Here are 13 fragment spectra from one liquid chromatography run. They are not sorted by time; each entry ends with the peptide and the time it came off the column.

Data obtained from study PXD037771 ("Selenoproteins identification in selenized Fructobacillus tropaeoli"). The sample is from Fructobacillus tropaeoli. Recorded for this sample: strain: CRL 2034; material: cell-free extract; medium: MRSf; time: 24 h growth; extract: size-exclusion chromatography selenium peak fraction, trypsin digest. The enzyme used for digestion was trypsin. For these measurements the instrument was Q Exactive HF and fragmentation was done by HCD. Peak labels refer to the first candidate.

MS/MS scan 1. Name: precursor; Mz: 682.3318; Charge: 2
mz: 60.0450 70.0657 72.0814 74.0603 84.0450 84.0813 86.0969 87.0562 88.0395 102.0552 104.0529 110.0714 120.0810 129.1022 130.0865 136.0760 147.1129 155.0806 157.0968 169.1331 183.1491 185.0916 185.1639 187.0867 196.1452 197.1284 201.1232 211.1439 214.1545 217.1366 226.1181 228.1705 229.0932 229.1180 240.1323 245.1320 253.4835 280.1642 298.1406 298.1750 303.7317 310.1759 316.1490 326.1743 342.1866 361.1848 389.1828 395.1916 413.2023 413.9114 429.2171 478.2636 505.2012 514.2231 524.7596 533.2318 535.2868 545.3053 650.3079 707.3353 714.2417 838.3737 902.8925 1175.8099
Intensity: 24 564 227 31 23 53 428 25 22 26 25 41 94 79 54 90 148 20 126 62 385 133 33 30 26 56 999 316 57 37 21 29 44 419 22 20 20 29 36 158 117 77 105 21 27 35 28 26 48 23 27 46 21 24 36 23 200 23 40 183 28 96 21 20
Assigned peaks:
- 60.0450: imm(S)
- 70.0657: imm(P)
- 84.0813: imm(K-NH3)
- 86.0969: imm(L/I)
- 88.0395: a1
- 104.0529: imm(M)
- 129.1022: y1-H2O
- 130.0865: y1-NH3
- 136.0760: imm(Y)
- 147.1129: y1
- 155.0806: internal-GP
- 157.0968: internal-SP-CO
- 183.1491: internal-PL-CO
- 185.0916: internal-SP
- 201.1232: a2
- 211.1439: internal-PL
- 217.1366: internal-LM-CO
- 226.1181: internal-GPA
- 229.1180: b2
- 245.1320: internal-LM
- 280.1642: internal-ISP-H2O
- 298.1406: b3-H2O
- 298.1750: internal-ISP
- 310.1759: y2
- 316.1490: b3
- 342.1866: internal-PLM
- 389.1828: internal-GPAY
- 395.1916: b4-H2O
- 413.2023: b4
- 429.2171: internal-SPLM
- 478.2636: y4
- 524.7596: y10++
- 535.2868: y5
- 650.3079: y6
- 707.3353: y7
- 838.3737: y8
Candidate: DISPLMGDGPAYK
Conf.: 0.99
Alternatives: none in contention
Recorded at 54.5 min

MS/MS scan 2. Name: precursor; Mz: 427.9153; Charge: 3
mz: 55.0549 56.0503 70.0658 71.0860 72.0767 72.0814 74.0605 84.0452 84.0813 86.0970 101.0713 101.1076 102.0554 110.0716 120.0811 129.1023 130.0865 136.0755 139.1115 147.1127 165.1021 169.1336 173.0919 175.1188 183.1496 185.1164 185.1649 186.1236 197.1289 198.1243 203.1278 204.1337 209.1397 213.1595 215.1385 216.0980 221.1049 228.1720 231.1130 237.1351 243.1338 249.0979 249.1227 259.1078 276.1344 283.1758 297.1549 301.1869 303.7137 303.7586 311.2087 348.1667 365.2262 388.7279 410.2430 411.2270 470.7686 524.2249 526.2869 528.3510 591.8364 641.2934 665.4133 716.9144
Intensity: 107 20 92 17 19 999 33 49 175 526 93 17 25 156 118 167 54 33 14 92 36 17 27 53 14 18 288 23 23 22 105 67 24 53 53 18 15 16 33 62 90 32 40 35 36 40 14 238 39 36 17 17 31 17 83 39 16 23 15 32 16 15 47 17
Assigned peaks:
- 70.0658: imm(P)
- 72.0814: imm(V)
- 74.0605: y1++
- 84.0452: imm(E-H2O)
- 84.0813: imm(K-NH3)
- 86.0970: imm(L/I)
- 101.0713: imm(Q)
- 101.1076: imm(K)
- 102.0554: imm(E)
- 110.0716: imm(H)
- 120.0811: imm(F)
- 129.1023: y1-H2O
- 130.0865: y1-NH3
- 147.1127: y1
- 185.1649: a2
- 186.1236: y2-H2O
- 204.1337: y2
- 209.1397: internal-HV-CO
- 213.1595: b2
- 215.1385: internal-LE-CO
- 228.1720: internal-VK
- 237.1351: internal-HV
- 243.1338: internal-LE
- 276.1344: internal-FQ
- 283.1758: y3-H2O
- 301.1869: y3
- 388.7279: y7-NH3++
- 470.7686: y8++
- 526.2869: y9-H2O++
- 528.3510: y5
- 591.8364: y10++
- 665.4133: y6
Candidate: VLEFQHVKPGK
Conf.: 0.99
Alternatives: none in contention
Recorded at 41.1 min

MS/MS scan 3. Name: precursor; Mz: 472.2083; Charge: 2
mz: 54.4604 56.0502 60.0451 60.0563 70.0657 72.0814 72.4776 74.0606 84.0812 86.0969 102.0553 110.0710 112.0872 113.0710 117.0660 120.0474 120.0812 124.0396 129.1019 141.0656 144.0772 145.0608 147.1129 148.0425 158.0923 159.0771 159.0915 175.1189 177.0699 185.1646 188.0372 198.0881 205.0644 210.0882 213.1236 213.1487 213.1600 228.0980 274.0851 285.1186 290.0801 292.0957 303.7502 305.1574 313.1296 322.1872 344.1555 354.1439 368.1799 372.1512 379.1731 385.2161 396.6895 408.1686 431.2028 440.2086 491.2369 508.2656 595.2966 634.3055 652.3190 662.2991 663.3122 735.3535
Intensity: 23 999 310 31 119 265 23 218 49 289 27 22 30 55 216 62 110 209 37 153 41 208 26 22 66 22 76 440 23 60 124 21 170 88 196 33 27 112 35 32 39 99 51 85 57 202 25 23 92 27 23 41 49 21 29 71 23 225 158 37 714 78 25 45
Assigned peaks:
- 60.0451: a1
- 112.0872: imm(R-NH3)
- 117.0660: a2
- 120.0812: imm(F)
- 145.0608: b2
- 158.0923: y1-NH3
- 159.0915: imm(W)
- 175.1189: y1
- 177.0699: internal-GM(+15.99)-CO
- 205.0644: internal-GM(+15.99)
- 228.0980: b3-CH4SO
- 274.0851: b3-H2O
- 285.1186: b4-CH4SO
- 292.0957: b3
- 305.1574: y2-NH3
- 322.1872: y2
- 372.1512: b5-CH4SO
- 440.2086: parent-CH4SO++
- 491.2369: y3-NH3
- 508.2656: y3
- 595.2966: y4
- 634.3055: y5-H2O
- 652.3190: y5
- 735.3535: y6-CH4SO
Candidate: SGM(+15.99)GSWFR
Conf.: 0.99
Alternatives: none in contention
Recorded at 46.5 min

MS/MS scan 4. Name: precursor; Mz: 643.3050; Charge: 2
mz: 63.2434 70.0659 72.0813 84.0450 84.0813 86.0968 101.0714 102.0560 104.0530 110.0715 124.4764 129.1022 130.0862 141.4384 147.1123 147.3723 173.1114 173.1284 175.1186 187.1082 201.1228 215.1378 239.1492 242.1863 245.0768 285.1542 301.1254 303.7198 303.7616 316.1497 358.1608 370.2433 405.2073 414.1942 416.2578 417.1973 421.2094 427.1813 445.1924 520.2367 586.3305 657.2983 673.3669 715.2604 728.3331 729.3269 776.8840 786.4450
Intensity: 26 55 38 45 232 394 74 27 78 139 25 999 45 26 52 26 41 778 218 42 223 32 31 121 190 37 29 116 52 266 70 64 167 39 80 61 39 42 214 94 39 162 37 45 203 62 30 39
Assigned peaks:
- 84.0450: imm(E-H2O)
- 86.0968: imm(L/I)
- 102.0560: imm(E)
- 110.0715: imm(H)
- 173.1284: a2
- 175.1186: y1
- 201.1228: b2
- 245.0768: internal-DE
- 316.1497: b3
- 358.1608: internal-LDE
- 405.2073: y3
- 417.1973: a4
- 421.2094: y7++
- 427.1813: b4-H2O
- 445.1924: b4
- 520.2367: y4
- 657.2983: y5
- 728.3331: y6
Candidate: SLDEIAHDTER
Conf.: 0.99
Alternatives: none in contention
Recorded at 39.0 min

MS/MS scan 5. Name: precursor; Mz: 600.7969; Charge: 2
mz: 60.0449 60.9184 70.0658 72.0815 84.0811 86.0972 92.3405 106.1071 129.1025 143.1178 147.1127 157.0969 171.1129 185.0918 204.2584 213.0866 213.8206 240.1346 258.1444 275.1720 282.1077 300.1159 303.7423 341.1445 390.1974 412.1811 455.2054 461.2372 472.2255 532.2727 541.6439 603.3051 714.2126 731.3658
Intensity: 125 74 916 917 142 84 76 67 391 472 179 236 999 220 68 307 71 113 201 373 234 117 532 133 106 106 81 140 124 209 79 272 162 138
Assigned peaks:
- 60.0449: imm(S)
- 70.0658: imm(P)
- 72.0815: imm(V)
- 84.0811: imm(K-NH3)
- 129.1025: y1-H2O
- 143.1178: a2
- 147.1127: y1
- 157.0969: internal-SP-CO
- 171.1129: b2
- 185.0918: internal-SP
- 213.0866: internal-PD
- 240.1346: b3-H2O
- 258.1444: b3
- 275.1720: y3
- 282.1077: internal-SPD-H2O
- 300.1159: internal-SPD
- 341.1445: internal-PDQ
- 390.1974: y4
- 412.1811: internal-PDQA
- 461.2372: y5
- 472.2255: y10++
- 532.2727: y6
- 603.3051: y7
- 731.3658: y8
Candidate: VASPDQAAADGAK
Conf.: 0.99
Alternatives: none in contention
Recorded at 29.0 min

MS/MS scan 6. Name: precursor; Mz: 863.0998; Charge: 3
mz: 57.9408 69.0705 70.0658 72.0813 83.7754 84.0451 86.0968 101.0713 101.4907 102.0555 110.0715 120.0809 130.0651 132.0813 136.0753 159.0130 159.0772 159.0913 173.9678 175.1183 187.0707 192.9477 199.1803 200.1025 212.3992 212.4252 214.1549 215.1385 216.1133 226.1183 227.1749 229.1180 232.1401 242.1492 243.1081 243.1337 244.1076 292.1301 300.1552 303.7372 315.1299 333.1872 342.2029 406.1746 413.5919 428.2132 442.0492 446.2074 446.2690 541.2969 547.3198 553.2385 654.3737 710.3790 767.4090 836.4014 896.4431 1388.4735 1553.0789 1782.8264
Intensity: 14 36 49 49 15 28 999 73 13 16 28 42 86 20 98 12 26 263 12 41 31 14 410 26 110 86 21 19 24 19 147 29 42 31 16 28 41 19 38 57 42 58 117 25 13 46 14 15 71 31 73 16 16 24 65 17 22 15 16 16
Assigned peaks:
- 84.0451: imm(E-H2O)
- 86.0968: imm(L/I)
- 101.0713: imm(Q)
- 102.0555: imm(E)
- 110.0715: imm(H)
- 136.0753: imm(Y)
- 159.0772: internal-TG
- 159.0913: imm(W)
- 175.1183: y1
- 187.0707: internal-DA
- 199.1803: a2
- 200.1025: internal-AQ
- 214.1549: internal-QL-CO
- 215.1385: internal-TL
- 216.1133: internal-GW-CO
- 227.1749: b2
- 229.1180: internal-LD
- 232.1401: y2
- 242.1492: internal-QL
- 243.1337: internal-LE
- 244.1076: internal-GW
- 300.1552: internal-LDA
- 315.1299: internal-DAQ
- 333.1872: y3
- 342.2029: b3
- 428.2132: internal-LDAQ
- 446.2690: y4
- 541.2969: b5
- 547.3198: y5
- 654.3737: b6
- 710.3790: y6
- 767.4090: y7
- 896.4431: y8
Candidate: ILDAQLSEHQAEGWLEGYTLTGR
Conf.: 0.99
Alternatives: none in contention
Recorded at 66.7 min

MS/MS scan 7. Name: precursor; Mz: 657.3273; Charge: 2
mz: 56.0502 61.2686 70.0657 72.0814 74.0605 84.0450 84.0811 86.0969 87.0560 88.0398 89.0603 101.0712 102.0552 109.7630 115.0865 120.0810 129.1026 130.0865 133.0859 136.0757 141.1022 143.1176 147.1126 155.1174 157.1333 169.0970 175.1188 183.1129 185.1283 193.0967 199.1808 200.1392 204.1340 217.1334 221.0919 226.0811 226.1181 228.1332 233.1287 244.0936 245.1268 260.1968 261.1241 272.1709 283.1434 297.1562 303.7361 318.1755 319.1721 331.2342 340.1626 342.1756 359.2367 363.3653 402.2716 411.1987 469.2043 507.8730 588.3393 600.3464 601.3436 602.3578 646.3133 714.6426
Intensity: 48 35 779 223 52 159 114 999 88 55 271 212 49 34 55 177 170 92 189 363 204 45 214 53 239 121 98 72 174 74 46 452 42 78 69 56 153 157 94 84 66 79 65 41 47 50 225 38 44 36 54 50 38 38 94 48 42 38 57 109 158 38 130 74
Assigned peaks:
- 70.0657: imm(P)
- 84.0450: imm(E-H2O)
- 84.0811: imm(K-NH3)
- 86.0969: imm(L/I)
- 87.0560: imm(N)
- 88.0398: imm(D)
- 101.0712: imm(Q)
- 102.0552: imm(E)
- 129.1026: y1-H2O
- 130.0865: y1-NH3
- 141.1022: a2
- 147.1126: y1
- 169.0970: b2
- 260.1968: y2
- 297.1562: b3
- 331.2342: y3
- 340.1626: internal-PQN
- 402.2716: y4
- 411.1987: b4
- 469.2043: internal-PQNE
- 588.3393: y6
Candidate: APQNEWADAALK
Conf.: 0.99
Alternatives: none in contention
Recorded at 49.2 min

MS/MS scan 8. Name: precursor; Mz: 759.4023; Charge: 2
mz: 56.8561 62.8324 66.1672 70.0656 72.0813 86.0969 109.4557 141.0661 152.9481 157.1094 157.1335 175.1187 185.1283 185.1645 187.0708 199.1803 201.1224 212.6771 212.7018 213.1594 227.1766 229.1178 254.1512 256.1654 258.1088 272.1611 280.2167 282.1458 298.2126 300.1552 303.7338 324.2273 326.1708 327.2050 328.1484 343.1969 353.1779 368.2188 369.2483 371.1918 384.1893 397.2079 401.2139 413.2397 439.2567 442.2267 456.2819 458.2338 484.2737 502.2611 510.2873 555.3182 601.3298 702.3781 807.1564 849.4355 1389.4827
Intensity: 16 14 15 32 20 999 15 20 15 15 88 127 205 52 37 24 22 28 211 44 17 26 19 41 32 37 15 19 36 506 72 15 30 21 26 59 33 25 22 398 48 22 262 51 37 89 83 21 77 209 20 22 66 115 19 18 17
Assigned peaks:
- 70.0656: imm(P)
- 72.0813: imm(V)
- 86.0969: imm(L/I)
- 157.1094: y1-H2O
- 157.1335: internal-IA-CO
- 175.1187: y1
- 185.1283: internal-IA
- 187.0708: b2
- 201.1224: internal-TV
- 229.1178: internal-DI
- 256.1654: internal-ALA
- 272.1611: a3
- 282.1458: b3-H2O
- 298.2126: internal-IAL
- 300.1552: b3
- 328.1484: internal-TPE
- 343.1969: a4
- 353.1779: b4-H2O
- 369.2483: internal-IALA
- 371.1918: b4
- 384.1893: y3-NH3
- 401.2139: y3
- 413.2397: internal-DIAL
- 456.2819: a5
- 484.2737: b5
- 502.2611: y4
- 555.3182: b6
- 601.3298: y5
- 702.3781: y6
Candidate: ADIALANFTVTPER
Conf.: 0.99
Alternatives: none in contention
Recorded at 59.8 min

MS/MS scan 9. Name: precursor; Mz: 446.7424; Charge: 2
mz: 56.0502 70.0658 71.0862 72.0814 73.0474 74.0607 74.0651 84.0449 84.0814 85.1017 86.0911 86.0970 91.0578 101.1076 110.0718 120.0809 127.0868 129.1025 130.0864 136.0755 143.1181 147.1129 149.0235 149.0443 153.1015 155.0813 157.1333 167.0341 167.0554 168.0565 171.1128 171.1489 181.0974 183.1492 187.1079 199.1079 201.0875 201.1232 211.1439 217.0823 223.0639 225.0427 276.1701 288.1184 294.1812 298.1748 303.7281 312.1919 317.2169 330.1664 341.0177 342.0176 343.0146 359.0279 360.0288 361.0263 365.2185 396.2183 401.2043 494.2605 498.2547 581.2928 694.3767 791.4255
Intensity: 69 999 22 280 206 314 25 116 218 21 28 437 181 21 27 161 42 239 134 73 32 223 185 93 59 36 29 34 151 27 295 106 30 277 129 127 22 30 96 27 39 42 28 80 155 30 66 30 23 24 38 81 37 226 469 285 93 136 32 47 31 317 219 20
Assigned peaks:
- 70.0658: imm(P)
- 74.0607: a1
- 84.0449: imm(E-H2O)
- 84.0814: imm(K-NH3)
- 86.0970: imm(L/I)
- 101.1076: imm(K)
- 120.0809: imm(F)
- 129.1025: y1-H2O
- 130.0864: y1-NH3
- 147.1129: y1
- 171.1128: a2
- 181.0974: b2-H2O
- 183.1492: internal-PL-CO
- 199.1079: b2
- 201.0875: internal-EA
- 201.1232: internal-LS
- 211.1439: internal-PL
- 217.0823: internal-SE
- 276.1701: y2-H2O
- 288.1184: internal-SEA
- 294.1812: y2
- 298.1748: internal-PLS
- 312.1919: b3
- 330.1664: internal-LSE
- 365.2185: y3
- 396.2183: y7++
- 401.2043: internal-LSEA
- 494.2605: y4
- 498.2547: internal-PLSEA
- 581.2928: y5
- 694.3767: y6
- 791.4255: y7
Candidate: TPLSEAFK
Conf.: 0.99
Alternatives: none in contention
Recorded at 47.4 min

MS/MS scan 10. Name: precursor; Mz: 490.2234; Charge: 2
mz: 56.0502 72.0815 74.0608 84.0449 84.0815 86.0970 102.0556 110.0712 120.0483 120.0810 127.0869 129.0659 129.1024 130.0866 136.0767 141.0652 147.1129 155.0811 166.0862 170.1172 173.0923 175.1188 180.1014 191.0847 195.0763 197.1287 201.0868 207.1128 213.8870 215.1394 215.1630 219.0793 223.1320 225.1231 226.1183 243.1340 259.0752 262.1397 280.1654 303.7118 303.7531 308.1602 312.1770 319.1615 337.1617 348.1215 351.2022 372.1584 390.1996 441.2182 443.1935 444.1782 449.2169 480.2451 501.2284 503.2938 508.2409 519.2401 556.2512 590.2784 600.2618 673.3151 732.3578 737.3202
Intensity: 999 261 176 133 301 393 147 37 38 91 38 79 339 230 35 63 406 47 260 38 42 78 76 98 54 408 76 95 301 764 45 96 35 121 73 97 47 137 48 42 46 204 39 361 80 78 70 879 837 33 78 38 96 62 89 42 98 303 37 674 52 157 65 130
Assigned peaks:
- 84.0449: imm(E-H2O)
- 84.0815: imm(K-NH3)
- 86.0970: imm(L/I)
- 102.0556: a1
- 129.0659: internal-AG
- 129.1024: y1-H2O
- 130.0866: y1-NH3
- 147.1129: y1
- 173.0923: internal-AE-CO
- 191.0847: internal-M(+15.99)A-CO
- 201.0868: internal-AE
- 215.1394: a2
- 219.0793: internal-M(+15.99)A
- 225.1231: b2-H2O
- 243.1340: b2
- 262.1397: y2
- 319.1615: y3
- 348.1215: internal-M(+15.99)AE
- 372.1584: b3-H2O
- 390.1996: y4
- 443.1935: b4-H2O
- 501.2284: y5-H2O
- 519.2401: y5
- 590.2784: y6
- 673.3151: y7-CH4SO
- 737.3202: y7
Candidate: ELM(+15.99)AEAGDK
Conf.: 0.99
Alternatives: none in contention
Recorded at 28.4 min

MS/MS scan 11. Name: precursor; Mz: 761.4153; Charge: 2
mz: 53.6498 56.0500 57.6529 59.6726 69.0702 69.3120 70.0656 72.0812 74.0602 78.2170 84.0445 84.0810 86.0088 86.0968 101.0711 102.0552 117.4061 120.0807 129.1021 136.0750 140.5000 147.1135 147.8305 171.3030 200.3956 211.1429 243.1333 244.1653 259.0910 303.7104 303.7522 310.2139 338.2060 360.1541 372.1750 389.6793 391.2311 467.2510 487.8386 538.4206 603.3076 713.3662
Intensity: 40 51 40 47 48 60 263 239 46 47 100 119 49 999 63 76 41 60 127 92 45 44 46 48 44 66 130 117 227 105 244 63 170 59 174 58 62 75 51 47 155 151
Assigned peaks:
- 70.0656: imm(P)
- 84.0445: a1
- 84.0810: imm(K-NH3)
- 86.0968: imm(L/I)
- 101.0711: imm(Q)
- 102.0552: imm(E)
- 120.0807: imm(F)
- 129.1021: y1-H2O
- 147.1135: y1
- 211.1429: internal-LP
- 243.1333: internal-IE
- 244.1653: y2
- 259.0910: internal-EE
- 310.2139: a3
- 338.2060: b3
- 360.1541: internal-PDF
- 372.1750: internal-IEE
- 391.2311: y3
- 467.2510: b4
- 603.3076: y5
Candidate: (-17.03)-QIIEELPLPDFPK
Conf.: 0.99
Alternatives: none in contention
Recorded at 80.5 min

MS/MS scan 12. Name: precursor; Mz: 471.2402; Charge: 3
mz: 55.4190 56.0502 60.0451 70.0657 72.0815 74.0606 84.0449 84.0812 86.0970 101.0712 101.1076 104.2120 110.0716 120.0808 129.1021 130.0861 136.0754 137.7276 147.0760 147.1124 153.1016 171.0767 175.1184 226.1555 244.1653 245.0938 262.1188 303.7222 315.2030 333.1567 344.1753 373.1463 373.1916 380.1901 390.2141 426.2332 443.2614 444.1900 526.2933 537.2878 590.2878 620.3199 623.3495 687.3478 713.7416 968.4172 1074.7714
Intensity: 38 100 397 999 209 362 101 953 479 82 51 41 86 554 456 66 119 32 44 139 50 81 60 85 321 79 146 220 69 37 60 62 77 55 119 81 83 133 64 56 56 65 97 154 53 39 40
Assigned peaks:
- 60.0451: imm(S)
- 70.0657: imm(P)
- 74.0606: y1++
- 84.0449: imm(Q-NH3)
- 84.0812: imm(K-NH3)
- 101.0712: imm(Q)
- 101.1076: a1
- 120.0808: imm(F)
- 129.1021: y1-H2O
- 130.0861: y1-NH3
- 147.1124: y1
- 226.1555: y2-H2O
- 244.1653: y2
- 245.0938: internal-PM(+15.99)
- 262.1188: internal-FN
- 315.2030: y3
- 344.1753: y6++
- 373.1916: b3-NH3
- 390.2141: b3
- 426.2332: y4-NH3
- 443.2614: y4
- 444.1900: internal-PM(+15.99)QA
- 537.2878: b4
- 590.2878: y5
- 620.3199: b5-H2O
- 623.3495: y6-CH4SO
- 687.3478: y6
Candidate: KFNFTSPM(+15.99)QAPK
Conf.: 0.99
Alternatives: none in contention
Recorded at 42.5 min

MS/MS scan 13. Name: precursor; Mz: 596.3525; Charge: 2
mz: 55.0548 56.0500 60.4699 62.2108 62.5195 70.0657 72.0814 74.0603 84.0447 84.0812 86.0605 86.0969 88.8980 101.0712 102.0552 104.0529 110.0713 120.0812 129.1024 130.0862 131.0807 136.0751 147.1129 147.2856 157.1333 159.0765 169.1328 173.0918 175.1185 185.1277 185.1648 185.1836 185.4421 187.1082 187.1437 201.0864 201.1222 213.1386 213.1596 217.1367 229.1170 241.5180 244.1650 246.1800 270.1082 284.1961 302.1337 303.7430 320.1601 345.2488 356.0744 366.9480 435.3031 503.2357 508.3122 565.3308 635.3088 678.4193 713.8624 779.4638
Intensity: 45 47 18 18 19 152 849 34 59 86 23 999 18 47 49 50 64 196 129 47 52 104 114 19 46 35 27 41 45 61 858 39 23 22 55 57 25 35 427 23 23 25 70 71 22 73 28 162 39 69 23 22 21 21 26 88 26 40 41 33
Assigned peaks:
- 72.0814: imm(V)
- 74.0603: imm(T)
- 84.0447: imm(E-H2O)
- 84.0812: imm(K-NH3)
- 86.0969: imm(L/I)
- 102.0552: imm(E)
- 129.1024: y1-H2O
- 130.0862: y1-NH3
- 136.0751: imm(Y)
- 147.1129: y1
- 157.1333: internal-LA-CO
- 173.0918: internal-AE-CO
- 185.1277: internal-LA
- 185.1648: a2
- 201.0864: internal-AE
- 213.1596: b2
- 246.1800: y2
- 284.1961: b3
- 302.1337: internal-AET
- 320.1601: internal-GYV
- 345.2488: y3
- 508.3122: y4
- 565.3308: y5
- 678.4193: y6
- 779.4638: y7
Candidate: VLAETLGYVVK
Conf.: 0.99
Alternatives: none in contention
Recorded at 56.4 min